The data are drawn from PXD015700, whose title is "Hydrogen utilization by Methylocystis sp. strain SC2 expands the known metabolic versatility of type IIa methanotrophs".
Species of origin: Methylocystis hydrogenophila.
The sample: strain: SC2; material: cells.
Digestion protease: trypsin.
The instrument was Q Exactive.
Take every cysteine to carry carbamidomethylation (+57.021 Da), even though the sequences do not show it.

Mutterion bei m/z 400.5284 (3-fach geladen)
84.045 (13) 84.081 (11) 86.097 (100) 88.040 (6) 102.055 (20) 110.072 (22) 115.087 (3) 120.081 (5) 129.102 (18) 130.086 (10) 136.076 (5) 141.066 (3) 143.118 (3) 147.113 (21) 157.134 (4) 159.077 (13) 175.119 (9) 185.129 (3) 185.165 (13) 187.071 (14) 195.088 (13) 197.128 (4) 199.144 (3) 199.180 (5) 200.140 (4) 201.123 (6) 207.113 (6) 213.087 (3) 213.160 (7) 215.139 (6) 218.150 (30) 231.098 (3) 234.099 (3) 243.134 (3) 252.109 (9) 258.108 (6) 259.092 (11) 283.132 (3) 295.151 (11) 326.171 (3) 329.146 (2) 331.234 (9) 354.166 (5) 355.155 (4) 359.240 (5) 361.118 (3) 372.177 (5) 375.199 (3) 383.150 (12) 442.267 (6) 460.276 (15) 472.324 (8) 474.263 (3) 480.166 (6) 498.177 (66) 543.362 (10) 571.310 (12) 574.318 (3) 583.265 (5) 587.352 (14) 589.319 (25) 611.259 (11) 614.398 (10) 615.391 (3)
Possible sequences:
- HGGMDIEEIAK | 99%
Mods: none | Formula: C50H82N14O18S | Calculated monoisotopic mass: 1198.5652 Da | Precursor mass error: -1.5 ppm | Share of listed intensity explained: 73% | Bond coverage: 9 of 10 | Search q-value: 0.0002 | Observed mass: 1198.563 Da
Annotation:
84.05 imm E-H2O
84.08 imm K-NH3
86.10 imm L/I
88.04 imm D
102.06 imm E
110.07 imm H
129.10 y1-H2O
130.09 y1-NH3
147.11 y1
157.13 internal IA-CO
185.13 internal IA
195.09 b2
200.14 y2-H2O
201.12 y2-NH3
215.14 internal IE-CO
218.15 y2
231.10 internal EE-CO
234.10 b3-H2O
243.13 internal IE
252.11 b3
259.09 internal EE
331.23 y3
354.17 internal IEE-H2O
355.16 a4
361.12 internal GGMD
372.18 internal IEE
383.15 b4
442.27 y4-H2O
460.28 y4
480.17 b5-H2O
498.18 b5
571.31 y5-H2O
583.27 a6
589.32 y5
611.26 b6